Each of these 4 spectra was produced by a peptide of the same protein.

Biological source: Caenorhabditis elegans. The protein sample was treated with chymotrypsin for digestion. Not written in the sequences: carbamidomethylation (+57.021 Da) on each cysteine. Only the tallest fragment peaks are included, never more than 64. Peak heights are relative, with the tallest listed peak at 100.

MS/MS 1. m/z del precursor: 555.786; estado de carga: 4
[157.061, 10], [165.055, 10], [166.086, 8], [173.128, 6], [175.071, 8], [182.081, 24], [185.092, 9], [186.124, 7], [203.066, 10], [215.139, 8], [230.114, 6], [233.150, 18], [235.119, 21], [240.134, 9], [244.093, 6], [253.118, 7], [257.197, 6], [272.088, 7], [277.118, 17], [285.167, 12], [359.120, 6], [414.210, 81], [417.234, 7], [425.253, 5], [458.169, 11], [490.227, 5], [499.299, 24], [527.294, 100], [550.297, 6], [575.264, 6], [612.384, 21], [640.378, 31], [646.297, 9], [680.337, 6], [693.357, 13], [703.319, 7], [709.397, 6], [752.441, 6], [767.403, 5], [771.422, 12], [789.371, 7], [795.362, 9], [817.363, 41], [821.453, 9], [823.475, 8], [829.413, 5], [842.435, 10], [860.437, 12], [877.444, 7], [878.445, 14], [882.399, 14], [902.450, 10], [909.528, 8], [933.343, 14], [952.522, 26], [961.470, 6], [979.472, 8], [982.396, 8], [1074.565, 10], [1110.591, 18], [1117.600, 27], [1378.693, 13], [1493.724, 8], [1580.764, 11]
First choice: RQELLSDSSSPAQKKQAAEF
Confidence in the match: 99%
Close rivals: n/a
Annotated peaks: 157.06: internal SS-H2O; 166.09: y1; 175.07: internal SS; 185.09: internal SP; 203.07: internal SD; 257.20: internal KK; 277.12: y2-H2O; 285.17: b2; 414.21: b3; 425.25: internal PAQK; 499.30: a4; 527.29: b4; 550.30: y10-H2O 2+; 612.38: a5; 640.38: b5; 693.36: y6; 709.40: b6-H2O; 821.45: y7; 842.44: b7; 1117.60: y10; 1378.69: y13; 1493.72: y14; 1580.76: y15

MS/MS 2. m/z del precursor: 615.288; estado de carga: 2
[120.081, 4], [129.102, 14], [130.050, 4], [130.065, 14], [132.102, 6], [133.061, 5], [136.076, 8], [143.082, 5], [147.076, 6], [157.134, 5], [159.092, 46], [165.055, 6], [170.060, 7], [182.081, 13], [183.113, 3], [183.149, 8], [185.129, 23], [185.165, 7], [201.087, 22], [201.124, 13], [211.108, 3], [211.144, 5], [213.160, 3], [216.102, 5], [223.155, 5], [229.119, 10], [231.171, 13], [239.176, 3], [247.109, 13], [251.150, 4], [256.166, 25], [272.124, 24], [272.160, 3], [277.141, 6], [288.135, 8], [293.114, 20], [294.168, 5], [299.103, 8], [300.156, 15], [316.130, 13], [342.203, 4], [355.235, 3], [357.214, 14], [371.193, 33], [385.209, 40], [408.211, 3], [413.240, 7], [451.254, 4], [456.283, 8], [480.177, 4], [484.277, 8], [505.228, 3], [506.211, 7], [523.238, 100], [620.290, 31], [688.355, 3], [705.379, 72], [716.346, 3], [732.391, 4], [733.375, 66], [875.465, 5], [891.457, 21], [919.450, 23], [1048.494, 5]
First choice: HRNDPIWEY
Confidence in the match: 99%
Close rivals: n/a
Annotated peaks: 136.08: immonium Y; 159.09: immonium W; 182.08: y1; 277.14: b2-NH3; 293.11: y2-H2O; 294.17: b2; 408.21: b3; 505.23: b4-H2O; 506.21: b4-NH3; 523.24: b4; 620.29: b5; 705.38: a6; 716.35: b6-NH3; 733.38: b6; 891.46: a7; 919.45: b7; 1048.49: b8

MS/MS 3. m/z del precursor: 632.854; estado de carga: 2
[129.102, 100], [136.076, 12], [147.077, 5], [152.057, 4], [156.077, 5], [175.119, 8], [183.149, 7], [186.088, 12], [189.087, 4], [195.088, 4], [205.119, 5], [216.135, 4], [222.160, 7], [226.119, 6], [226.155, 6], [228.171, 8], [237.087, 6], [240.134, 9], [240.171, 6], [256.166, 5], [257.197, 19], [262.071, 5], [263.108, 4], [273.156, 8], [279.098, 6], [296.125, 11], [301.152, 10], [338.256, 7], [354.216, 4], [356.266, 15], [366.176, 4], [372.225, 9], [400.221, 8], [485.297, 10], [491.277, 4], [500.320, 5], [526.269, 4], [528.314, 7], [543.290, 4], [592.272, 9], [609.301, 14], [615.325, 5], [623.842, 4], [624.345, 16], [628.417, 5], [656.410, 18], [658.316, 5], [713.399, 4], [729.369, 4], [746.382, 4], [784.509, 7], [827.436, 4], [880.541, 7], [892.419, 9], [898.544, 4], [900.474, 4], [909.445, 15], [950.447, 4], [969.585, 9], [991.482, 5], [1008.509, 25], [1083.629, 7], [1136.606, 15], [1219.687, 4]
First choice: KKVGSGVKNANY
Confidence in the match: 99%
Close rivals: n/a
Annotated peaks: 136.08: immonium Y; 186.09: internal NA; 228.17: internal KV; 240.17: b2-NH3; 257.20: b2; 279.10: y2-NH3; 296.13: y2; 301.15: internal VGSG; 338.26: b3-H2O; 356.27: b3; 372.23: internal KVGS; 485.30: b10 2+; 500.32: b5; 592.27: y5-NH3; 609.30: y5; 624.35: precursor-NH3 2+; 628.42: a7; 656.41: b7; 784.51: b8; 880.54: b9-H2O; 892.42: y9-NH3; 898.54: b9; 909.45: y9; 969.59: b10; 991.48: y10-NH3; 1008.51: y10; 1083.63: b11; 1136.61: y11

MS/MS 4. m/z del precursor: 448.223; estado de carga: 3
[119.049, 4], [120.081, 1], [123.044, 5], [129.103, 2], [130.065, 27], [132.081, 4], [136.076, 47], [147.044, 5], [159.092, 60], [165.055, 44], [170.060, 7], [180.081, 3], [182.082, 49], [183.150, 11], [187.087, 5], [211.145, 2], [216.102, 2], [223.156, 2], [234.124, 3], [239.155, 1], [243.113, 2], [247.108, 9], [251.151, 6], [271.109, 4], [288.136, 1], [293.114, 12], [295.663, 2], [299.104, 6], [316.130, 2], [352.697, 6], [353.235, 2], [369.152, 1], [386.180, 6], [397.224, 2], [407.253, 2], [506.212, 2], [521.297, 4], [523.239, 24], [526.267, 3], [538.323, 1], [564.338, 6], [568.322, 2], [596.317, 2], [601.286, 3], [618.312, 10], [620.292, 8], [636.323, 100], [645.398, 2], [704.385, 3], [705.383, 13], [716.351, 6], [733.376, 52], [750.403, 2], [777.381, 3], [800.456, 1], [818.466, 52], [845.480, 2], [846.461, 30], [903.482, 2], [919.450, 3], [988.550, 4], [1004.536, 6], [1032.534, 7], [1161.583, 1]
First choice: LHRNDPIWEY
Confidence in the match: 99%
Close rivals: n/a
Annotated peaks: 136.08: immonium Y; 159.09: immonium W; 182.08: y1; 183.15: internal PI-CO; 211.15: internal PI; 223.16: a2; 251.15: b2; 288.14: internal WE-CO; 293.11: y2-H2O; 316.13: internal WE; 386.18: internal RND; 397.22: internal PIW; 407.25: b3; 521.30: b4; 523.24: internal HRND; 526.27: internal PIWE; 618.31: b5-H2O; 636.32: b5; 705.38: a6; 716.35: b6-NH3; 733.38: b6; 818.47: a7; 846.46: b7; 1032.53: b8; 1161.58: b9

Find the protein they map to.
Uncharacterized protein B0035.15 (B0035.15, Q17439).

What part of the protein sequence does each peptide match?
KKVGSGVKNANY (6-17), LHRNDPIWEY (95-104), HRNDPIWEY (96-104), RQELLSDSSSPAQKKQAAEF (131-150).

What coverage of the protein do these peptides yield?
The peptides include 42 of the 283 residues of the protein (15%).